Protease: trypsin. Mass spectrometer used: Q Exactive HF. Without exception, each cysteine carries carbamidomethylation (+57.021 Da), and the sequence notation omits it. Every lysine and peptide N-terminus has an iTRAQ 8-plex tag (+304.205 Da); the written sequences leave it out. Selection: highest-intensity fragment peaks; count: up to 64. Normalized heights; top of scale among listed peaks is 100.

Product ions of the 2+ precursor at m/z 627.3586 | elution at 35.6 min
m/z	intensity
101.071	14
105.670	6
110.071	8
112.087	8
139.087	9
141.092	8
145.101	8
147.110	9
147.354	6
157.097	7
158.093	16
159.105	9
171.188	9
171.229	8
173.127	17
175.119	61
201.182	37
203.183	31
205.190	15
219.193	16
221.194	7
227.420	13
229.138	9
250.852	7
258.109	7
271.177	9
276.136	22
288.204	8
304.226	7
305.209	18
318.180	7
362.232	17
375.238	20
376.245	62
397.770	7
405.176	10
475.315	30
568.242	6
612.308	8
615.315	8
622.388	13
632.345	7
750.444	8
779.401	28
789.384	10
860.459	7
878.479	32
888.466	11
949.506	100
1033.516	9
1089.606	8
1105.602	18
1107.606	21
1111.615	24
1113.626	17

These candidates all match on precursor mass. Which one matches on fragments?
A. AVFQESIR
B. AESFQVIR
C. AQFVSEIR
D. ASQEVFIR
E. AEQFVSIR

A fits best. Matched b and y ions: 10 for A, 4 for B, 5 for C, 4 for D and 5 for E.

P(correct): 0.99
Fragment matches:
mz,ion
949.51,b6-NH3
376.25,b1
175.12,y1
878.48,y7
475.32,b2
779.40,y6
276.14,internal FQ
375.24,y3
158.09,y1-NH3
101.07,immonium Q
622.39,b3
405.18,internal FQE
271.18,y2-NH3
750.44,b4
288.20,y2
615.32,y5-NH3
112.09,immonium R-NH3
632.35,y5
860.46,y7-H2O
258.11,internal QE